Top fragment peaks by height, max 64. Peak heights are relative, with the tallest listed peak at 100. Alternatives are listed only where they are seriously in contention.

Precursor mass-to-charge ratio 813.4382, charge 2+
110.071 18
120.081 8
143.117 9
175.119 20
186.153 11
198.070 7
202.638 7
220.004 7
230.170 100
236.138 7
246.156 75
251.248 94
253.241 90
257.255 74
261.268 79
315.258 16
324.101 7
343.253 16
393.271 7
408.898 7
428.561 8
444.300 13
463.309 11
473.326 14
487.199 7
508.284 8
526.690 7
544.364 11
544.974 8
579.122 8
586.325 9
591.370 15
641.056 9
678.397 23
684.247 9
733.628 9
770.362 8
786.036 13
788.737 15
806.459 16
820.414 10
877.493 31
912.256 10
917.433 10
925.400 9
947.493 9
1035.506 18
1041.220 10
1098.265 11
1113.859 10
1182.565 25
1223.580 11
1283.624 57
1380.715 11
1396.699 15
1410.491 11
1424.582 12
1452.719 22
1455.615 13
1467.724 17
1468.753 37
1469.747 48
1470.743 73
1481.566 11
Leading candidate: [TMT6plex]-ITFSQAISTSDAR, probability 0.99
Monoisotopic mass: 1624.8623 Da | Mass error: -0.3 ppm | Matched intensity: 33% | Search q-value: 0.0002 | From protein: Dynein axonemal heavy chain 7 (MGAL_10B016039, A0A8B6FCI2) | Residues: 1112-1124 | Species: Mytilus galloprovincialis | Precursor neutral mass: 1624.862 Da | Residues whose order the peaks leave open: I7-D11
Ion assignments: 120.081 immonium F, 175.119 y1, 230.170 whole tag, 246.156 y2, 315.258 a1, 343.253 b1, 444.300 b2, 591.370 b3, 678.397 b4, 806.459 b5, 820.414 y8, 877.493 b6, 1035.506 y10, 1182.565 y11, 1283.624 y12, 1380.715 b11

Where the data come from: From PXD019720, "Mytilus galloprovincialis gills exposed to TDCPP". Taxon: Mytilus galloprovincialis. The sample: run type: fraction series; material: gills; mixed conditions: control, solvent control (acetone) and TDCPP 10 µg/L at 7 and 28 days; extract: high pH reversed-phase peptide fraction; fraction: fraction 6. Digestion: trypsin. Run on LTQ Orbitrap Elite.